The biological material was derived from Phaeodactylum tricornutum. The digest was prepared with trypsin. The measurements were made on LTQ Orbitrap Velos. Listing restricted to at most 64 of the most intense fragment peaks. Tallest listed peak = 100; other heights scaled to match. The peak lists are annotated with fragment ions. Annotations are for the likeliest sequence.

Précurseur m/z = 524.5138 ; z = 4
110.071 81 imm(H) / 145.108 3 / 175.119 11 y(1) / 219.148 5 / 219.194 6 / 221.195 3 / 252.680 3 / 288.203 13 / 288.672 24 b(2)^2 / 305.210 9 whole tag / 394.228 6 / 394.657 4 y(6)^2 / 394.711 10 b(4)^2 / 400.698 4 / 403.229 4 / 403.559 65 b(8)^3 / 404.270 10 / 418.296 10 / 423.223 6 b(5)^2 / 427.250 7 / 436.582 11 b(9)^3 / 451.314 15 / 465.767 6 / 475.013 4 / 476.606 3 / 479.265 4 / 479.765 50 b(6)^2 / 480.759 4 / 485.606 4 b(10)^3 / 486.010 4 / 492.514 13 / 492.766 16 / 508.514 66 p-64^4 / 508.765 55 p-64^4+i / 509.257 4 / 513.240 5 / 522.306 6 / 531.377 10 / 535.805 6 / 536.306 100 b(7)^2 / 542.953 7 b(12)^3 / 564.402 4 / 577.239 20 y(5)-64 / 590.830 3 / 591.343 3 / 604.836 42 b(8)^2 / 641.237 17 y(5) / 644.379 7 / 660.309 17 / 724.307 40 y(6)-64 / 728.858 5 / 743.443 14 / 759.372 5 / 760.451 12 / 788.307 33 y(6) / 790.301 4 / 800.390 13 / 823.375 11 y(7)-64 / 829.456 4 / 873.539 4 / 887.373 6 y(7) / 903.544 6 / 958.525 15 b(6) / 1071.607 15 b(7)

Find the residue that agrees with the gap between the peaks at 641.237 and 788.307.
Between the peaks lies a gap of 147.070, matching phenylalanine (F), for which the residue mass is 147.068.

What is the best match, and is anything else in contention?
(itraq8)-RDPDGLIHVFGDM(ox)M(ox)R [99%]

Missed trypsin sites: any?
Cleavage did not occur after R1; the total is 1.